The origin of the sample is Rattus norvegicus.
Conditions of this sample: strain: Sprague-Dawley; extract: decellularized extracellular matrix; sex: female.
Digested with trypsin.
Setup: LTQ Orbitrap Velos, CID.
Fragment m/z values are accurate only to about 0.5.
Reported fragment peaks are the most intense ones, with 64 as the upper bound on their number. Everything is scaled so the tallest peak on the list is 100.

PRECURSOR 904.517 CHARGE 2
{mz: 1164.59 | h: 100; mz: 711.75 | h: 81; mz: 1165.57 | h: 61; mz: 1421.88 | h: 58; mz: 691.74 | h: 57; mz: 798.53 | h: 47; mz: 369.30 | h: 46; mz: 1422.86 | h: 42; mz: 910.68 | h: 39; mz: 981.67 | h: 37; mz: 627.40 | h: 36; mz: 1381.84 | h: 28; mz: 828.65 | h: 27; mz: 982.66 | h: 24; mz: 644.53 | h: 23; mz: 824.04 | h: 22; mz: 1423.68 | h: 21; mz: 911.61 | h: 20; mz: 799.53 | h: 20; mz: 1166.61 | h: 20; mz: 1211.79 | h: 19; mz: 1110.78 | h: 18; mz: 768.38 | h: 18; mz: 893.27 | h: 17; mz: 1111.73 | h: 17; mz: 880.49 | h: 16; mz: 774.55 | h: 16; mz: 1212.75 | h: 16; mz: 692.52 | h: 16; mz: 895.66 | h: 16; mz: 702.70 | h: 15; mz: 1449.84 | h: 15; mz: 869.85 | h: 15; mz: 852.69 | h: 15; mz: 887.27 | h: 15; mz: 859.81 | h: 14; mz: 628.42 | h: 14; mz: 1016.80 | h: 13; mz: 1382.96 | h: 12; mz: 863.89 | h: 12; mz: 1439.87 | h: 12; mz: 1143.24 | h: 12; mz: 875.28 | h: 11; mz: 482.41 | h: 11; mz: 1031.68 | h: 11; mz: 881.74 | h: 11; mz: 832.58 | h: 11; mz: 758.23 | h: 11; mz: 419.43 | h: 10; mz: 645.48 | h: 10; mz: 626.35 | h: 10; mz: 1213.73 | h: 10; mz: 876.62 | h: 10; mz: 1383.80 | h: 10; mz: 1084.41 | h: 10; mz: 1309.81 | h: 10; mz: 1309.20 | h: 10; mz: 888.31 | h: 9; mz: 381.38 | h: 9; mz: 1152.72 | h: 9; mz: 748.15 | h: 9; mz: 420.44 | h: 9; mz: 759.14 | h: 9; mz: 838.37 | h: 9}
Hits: {"VSSLPLTEAPAFILPPR": 0.99}
PTMs: none
Elemental formula: C85H138N20O23
Monoisotopic mass: 1807.0244 Da
Bond coverage: 7 of 16
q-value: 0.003
Protein match: Myosin light chain kinase, smooth muscle (Mylk, D3ZFU9)
Protein's organism: Rattus norvegicus
Stretches of unproven order: V1-L4, P5-L6, P10-I13, P15-R17
Peak assignments:
mz,ion
369.30,y3
482.41,y4
711.75,y13++
880.49,b9-H2O
895.66,precursor-H2O++
910.68,y8
911.61,y8 13C
981.67,y9
982.66,y9 13C
1110.78,y10
1211.79,y11
1212.75,y11 13C
1421.88,y13
1422.86,y13 13C
1439.87,b14